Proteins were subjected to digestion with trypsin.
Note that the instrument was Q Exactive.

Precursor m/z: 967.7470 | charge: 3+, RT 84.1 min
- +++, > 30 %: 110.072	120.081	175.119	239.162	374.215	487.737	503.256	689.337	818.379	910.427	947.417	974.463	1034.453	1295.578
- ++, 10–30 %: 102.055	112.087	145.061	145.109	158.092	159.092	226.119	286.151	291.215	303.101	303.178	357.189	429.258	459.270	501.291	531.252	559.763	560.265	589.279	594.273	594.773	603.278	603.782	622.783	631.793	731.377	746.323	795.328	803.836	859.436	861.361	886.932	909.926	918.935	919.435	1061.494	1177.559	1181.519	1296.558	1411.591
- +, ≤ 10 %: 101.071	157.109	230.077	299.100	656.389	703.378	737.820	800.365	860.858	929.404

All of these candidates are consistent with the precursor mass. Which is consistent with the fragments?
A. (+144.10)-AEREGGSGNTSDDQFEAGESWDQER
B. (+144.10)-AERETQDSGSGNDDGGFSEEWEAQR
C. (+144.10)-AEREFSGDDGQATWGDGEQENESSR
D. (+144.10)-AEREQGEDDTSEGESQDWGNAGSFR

B, that is, (+144.10)-AERETQDSGSGNDDGGFSEEWEAQR. Count of matched b and y ions: 2 for A, 23 for B, 2 for C and 3 for D.

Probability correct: 0.99
Fragment assignments: 101.071 -> Imm-Q; 102.055 -> Imm-E; 112.087 -> Imm-R-NH3; 120.081 -> Imm-F; 145.061 -> internal SG; 145.109 -> intact tag; 157.109 -> y(1)-H2O; 158.092 -> y(1)-NH3; 159.092 -> Imm-W; 175.119 -> y(1); 230.077 -> internal ND; 286.151 -> y(2)-NH3; 303.178 -> y(2); 357.189 -> y(3)-NH3; 374.215 -> y(3); 487.737 -> b(7)++; 501.291 -> b(3); 503.256 -> y(4); 531.252 -> b(8)++; 559.763 -> b(9)++; 594.273 -> b(10)-H2O++; 594.773 -> b(10)-NH3++; 603.278 -> b(10)++; 603.782 -> b(10)++ 13C; 622.783 -> b(11)-H2O++; 631.793 -> b(11)++; 689.337 -> y(5); 731.377 -> b(5); 737.820 -> b(13)-NH3++; 746.323 -> b(13)++; 795.328 -> b(14)-NH3++; 800.365 -> y(6)-H2O; 803.836 -> b(14)++; 818.379 -> y(6); 859.436 -> b(6); 860.858 -> b(16)++; 929.404 -> y(7)-H2O; 947.417 -> y(7); 974.463 -> b(7); 1034.453 -> y(8); 1061.494 -> b(8); 1181.519 -> y(9); 1295.578 -> y(11)